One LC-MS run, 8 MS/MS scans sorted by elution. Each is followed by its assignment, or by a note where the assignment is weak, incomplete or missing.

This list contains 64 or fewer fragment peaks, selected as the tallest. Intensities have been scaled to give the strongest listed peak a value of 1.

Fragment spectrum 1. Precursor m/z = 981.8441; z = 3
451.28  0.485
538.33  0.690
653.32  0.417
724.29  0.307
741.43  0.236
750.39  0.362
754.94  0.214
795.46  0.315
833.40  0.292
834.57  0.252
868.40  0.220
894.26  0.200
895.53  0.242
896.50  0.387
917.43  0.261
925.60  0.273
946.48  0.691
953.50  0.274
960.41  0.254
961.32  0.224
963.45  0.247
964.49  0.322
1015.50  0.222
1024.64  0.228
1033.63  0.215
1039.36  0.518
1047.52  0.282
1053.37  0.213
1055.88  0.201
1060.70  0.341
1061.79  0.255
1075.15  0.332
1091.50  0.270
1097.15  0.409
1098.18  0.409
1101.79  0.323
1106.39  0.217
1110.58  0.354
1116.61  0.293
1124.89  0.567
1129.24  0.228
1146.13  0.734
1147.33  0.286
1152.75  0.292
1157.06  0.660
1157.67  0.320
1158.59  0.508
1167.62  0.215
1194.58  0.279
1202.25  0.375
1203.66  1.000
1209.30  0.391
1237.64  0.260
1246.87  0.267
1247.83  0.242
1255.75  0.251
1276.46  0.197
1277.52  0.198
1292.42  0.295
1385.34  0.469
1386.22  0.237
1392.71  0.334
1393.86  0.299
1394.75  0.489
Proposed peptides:
#1 [+304.2071]-EWNVIC[+57.0215]ITDVVYNHTAAN[+0.9840]SK[+304.2071] | almost certain
Ion assignments: {"451.28": "y1", "538.33": "y2", "653.32": "y3", "724.29": "y4", "754.94": "y11^2+", "795.46": "y5", "833.40": "b4", "896.50": "y6", "946.48": "b5", "1015.50": "y7-H2O or b14-H2O^2+", "1024.64": "b14^2+", "1033.63": "y7", "1055.88": "y16^2+", "1075.15": "b15^2+", "1106.39": "b6", "1110.58": "b16^2+", "1146.13": "b17^2+", "1194.58": "b18-H2O^2+", "1203.66": "b18^2+", "1255.75": "y19^2+"}

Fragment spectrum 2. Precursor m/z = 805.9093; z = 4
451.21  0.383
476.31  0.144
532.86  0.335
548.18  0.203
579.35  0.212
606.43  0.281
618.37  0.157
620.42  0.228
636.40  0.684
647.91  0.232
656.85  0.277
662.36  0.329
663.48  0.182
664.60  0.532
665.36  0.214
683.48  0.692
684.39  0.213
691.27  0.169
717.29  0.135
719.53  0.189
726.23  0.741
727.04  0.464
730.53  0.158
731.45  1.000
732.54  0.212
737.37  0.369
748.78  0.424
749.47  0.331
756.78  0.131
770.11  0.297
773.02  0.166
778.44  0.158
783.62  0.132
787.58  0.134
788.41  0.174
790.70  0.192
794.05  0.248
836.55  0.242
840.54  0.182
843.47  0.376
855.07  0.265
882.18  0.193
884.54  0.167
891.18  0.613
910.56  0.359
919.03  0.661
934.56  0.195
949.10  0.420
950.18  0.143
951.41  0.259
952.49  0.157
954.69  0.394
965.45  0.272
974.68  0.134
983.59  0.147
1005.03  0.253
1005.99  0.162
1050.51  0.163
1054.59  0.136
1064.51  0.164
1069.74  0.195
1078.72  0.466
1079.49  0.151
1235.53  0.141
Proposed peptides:
#1 [+304.2071]-LMAAMEIFTAQQQEDIK[+304.2071]DEDER as its M+1 isotope | almost certain
Ion assignments: {"548.18": "y4", "620.42": "b3", "662.36": "y8^2+", "691.27": "b4", "719.53": "y15^3+", "855.07": "y11^2+", "884.54": "b13^2+", "891.18": "y20^3+", "919.03": "y12^2+", "949.10": "b14^2+", "951.41": "b6", "952.49": "b6 isotope", "954.69": "y13^2+", "1005.03": "y14^2+", "1064.51": "b7", "1078.72": "y15^2+"}

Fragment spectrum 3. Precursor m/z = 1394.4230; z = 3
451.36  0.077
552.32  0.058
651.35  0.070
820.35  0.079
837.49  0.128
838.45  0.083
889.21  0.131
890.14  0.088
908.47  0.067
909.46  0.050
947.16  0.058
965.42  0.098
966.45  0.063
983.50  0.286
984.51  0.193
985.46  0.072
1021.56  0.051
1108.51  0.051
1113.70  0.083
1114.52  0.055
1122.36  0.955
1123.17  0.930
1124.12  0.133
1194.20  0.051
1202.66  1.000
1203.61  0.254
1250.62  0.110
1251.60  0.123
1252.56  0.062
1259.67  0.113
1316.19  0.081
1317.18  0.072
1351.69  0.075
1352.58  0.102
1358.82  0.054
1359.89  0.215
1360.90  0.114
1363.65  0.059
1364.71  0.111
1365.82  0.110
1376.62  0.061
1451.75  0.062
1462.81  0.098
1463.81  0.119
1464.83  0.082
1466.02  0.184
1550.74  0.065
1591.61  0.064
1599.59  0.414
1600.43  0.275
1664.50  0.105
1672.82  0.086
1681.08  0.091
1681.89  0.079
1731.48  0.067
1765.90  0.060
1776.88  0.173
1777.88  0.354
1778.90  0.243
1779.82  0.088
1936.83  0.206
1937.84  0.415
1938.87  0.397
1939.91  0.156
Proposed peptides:
#1 [+304.2071]-TELATYPGIIVSNIC[+57.0215]PGPVQSN[+0.9840]IVENSLAGEVTK[+304.2071] as its M+1 isotope | about even
#2 [+304.2071]-TELATYPGIIVSNIC[+57.0215]PGPVQSNIVEN[+0.9840]SLAGEVTK[+304.2071] as its M+1 isotope | about even
Ion assignments for the first candidate: {"451.36": "y1", "552.32": "y2", "651.35": "y3", "837.49": "y5", "838.45": "y5 isotope", "889.21": "b14^2+", "908.47": "y6", "909.46": "y6 isotope", "965.42": "b6-H2O", "966.45": "b6-H2O isotope", "983.50": "b6", "984.51": "b6 isotope", "1021.56": "y7", "1108.51": "y8", "1113.70": "y19-H2O^2+", "1122.36": "y19^2+", "1202.66": "y20^2+", "1250.62": "b9", "1251.60": "b21^2+", "1316.19": "y22^2+", "1351.69": "y10", "1359.89": "y23^2+", "1363.65": "b10", "1462.81": "b11", "1466.02": "y25^2+", "1550.74": "y27^2+", "1599.59": "y28^2+", "1681.08": "y29^2+", "1731.48": "y30^2+", "1765.90": "y14", "1776.88": "b14", "1936.83": "b15"}

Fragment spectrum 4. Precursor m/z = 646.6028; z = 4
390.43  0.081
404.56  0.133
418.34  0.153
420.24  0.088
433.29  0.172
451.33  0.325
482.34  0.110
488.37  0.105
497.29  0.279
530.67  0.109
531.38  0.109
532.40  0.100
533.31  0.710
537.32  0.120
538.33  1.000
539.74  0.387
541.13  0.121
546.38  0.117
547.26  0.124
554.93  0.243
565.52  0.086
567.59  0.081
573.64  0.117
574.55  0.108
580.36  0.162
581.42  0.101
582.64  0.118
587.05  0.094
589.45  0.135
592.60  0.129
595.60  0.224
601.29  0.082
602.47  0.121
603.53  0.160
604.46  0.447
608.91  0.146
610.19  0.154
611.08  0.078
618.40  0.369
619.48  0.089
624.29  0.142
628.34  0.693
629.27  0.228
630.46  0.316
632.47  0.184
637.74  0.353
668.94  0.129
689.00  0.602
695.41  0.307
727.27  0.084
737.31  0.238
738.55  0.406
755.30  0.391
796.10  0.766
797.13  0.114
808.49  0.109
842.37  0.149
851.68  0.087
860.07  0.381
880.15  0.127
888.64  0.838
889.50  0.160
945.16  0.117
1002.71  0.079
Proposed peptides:
#1 K[+304.2071]FDLGQDVIDFTGHALALYR | highly likely
Ion assignments: {"433.29": "y3-H2O or b5^2+", "451.33": "y3", "497.29": "b6^2+", "554.93": "b7^2+", "580.36": "b2", "604.46": "b8^2+", "630.46": "y17^3+", "632.47": "y11^2+", "689.00": "y12^2+", "695.41": "b3", "738.55": "y13^2+", "796.10": "y14^2+", "808.49": "b4", "842.37": "b12^2+", "860.07": "y15^2+", "888.64": "y16^2+", "945.16": "y17^2+", "1002.71": "y18^2+"}

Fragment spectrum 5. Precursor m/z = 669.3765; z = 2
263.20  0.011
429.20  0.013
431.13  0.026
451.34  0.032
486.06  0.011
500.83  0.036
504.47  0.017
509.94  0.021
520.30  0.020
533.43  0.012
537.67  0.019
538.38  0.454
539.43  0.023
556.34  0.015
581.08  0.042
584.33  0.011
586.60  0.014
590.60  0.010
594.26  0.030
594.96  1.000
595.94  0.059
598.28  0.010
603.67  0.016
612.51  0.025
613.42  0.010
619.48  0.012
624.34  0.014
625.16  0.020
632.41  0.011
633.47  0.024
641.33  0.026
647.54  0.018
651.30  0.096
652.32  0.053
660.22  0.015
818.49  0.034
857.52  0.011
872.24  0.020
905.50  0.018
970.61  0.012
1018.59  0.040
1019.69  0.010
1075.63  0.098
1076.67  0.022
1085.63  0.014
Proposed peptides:
#1 [+304.2071]-VDIWSLGIM | more likely than not
Ion assignments: {"263.20": "y2", "818.49": "b4", "1018.59": "b6", "1019.69": "b6 isotope", "1075.63": "b7", "1076.67": "b7 isotope"}

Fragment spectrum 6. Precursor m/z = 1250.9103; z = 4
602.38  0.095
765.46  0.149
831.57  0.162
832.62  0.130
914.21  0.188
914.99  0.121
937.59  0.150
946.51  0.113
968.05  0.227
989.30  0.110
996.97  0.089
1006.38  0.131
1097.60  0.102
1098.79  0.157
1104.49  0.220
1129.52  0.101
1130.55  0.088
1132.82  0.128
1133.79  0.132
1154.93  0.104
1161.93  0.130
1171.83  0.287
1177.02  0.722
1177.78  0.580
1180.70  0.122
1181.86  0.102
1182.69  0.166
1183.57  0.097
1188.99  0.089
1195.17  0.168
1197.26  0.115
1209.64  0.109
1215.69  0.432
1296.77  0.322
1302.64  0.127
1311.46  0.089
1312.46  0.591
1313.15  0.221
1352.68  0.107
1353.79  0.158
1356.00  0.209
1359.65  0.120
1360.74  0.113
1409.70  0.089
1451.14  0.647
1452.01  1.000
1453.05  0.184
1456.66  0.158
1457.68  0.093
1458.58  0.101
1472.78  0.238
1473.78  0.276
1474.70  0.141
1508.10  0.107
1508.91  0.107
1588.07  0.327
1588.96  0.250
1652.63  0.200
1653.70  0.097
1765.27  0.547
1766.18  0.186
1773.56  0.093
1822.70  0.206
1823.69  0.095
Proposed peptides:
#1 [+304.2071]-LALYTAC[+57.0215]GGM[+15.9949]NPQEC[+57.0215]LPVILDVGTENEELLK[+304.2071]DPLYIGLR as its M+1 isotope | more likely than not
#2 [+304.2071]-LALYTAC[+57.0215]GGM[+15.9949]NPQEC[+57.0215]LPVILDVGTEN[+0.9840]EELLK[+304.2071]DPLYIGLR | less likely
Ion assignments for the first candidate: {"602.38": "b3", "765.46": "b4", "831.57": "y7", "937.59": "b6", "946.51": "y8", "989.30": "y14^2+", "1097.60": "b7", "1132.82": "y17^2+", "1177.02": "y28^3+", "1352.68": "y21^2+", "1359.65": "b22-H2O^2+", "1451.14": "y23^2+", "1472.78": "b11"}

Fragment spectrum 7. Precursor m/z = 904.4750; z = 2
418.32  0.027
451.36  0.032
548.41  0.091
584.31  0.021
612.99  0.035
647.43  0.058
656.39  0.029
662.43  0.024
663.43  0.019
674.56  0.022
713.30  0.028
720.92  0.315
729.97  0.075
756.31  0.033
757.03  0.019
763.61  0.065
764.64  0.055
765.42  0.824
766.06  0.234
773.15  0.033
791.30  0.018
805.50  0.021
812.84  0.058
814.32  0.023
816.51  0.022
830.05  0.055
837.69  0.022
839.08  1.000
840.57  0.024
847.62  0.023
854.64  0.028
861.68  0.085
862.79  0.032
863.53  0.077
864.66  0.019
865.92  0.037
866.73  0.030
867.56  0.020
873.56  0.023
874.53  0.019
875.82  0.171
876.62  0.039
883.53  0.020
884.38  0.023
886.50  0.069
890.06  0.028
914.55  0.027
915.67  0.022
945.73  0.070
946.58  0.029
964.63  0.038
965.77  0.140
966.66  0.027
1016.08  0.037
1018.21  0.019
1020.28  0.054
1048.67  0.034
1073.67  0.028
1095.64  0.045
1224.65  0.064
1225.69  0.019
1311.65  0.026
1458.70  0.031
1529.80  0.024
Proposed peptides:
#1 [+304.2071]-LSASSLTMESFAFL | highly likely
Ion assignments: {"418.32": "b1", "548.41": "a3", "584.31": "y5", "713.30": "y6", "863.53": "b6", "864.66": "b6 isotope", "964.63": "b7", "1095.64": "b8", "1224.65": "b9", "1225.69": "b9 isotope", "1311.65": "b10", "1458.70": "b11", "1529.80": "b12"}

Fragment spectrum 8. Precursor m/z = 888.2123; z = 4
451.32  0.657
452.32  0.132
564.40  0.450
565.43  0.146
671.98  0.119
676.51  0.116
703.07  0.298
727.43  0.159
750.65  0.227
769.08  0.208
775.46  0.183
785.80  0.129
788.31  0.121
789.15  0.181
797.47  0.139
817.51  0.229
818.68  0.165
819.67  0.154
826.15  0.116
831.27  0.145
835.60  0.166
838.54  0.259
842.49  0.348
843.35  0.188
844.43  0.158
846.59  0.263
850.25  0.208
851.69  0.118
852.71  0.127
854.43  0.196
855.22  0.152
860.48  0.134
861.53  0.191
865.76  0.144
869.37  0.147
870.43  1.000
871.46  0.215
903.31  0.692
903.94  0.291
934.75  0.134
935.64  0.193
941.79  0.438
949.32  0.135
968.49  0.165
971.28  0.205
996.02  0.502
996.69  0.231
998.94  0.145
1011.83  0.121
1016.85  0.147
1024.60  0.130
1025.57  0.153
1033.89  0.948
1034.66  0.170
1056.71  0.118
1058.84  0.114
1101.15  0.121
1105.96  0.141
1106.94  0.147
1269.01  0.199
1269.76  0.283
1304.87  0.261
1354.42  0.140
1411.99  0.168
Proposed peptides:
#1 [+304.2071]-DVQNTFYDIVAELGAMEHAQAVDYIK[+304.2071] as its M+1 isotope | highly likely
Ion assignments: {"451.32": "y1", "452.32": "y1 isotope", "564.40": "y2", "565.43": "y2 isotope", "727.43": "y3", "842.49": "y4", "843.35": "y4 isotope", "869.37": "y13^2+", "935.64": "b14^2+", "941.79": "y5", "971.28": "b15^2+", "1025.57": "y16^2+", "1101.15": "b17^2+", "1269.01": "b20^2+", "1304.87": "b21^2+", "1354.42": "b22^2+", "1411.99": "b23^2+"}

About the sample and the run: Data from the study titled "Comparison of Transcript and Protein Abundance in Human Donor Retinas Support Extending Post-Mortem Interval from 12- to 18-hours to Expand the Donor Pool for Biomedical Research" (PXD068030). Taxon: Homo sapiens. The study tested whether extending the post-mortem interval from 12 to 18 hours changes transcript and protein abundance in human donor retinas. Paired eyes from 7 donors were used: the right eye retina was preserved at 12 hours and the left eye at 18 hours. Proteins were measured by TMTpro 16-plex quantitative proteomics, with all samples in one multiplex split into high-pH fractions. Sample details: material: retina (macular punch inferior to fovea); mixed in multiplex: post-mortem interval 12 h and 18 h, 7 donors; fraction: high pH fraction 31% acetonitrile. The proteins were cleaved with trypsin. Acquisition: CID on Orbitrap Eclipse. Low-resolution MS/MS; allow 0.5 m/z on fragment masses.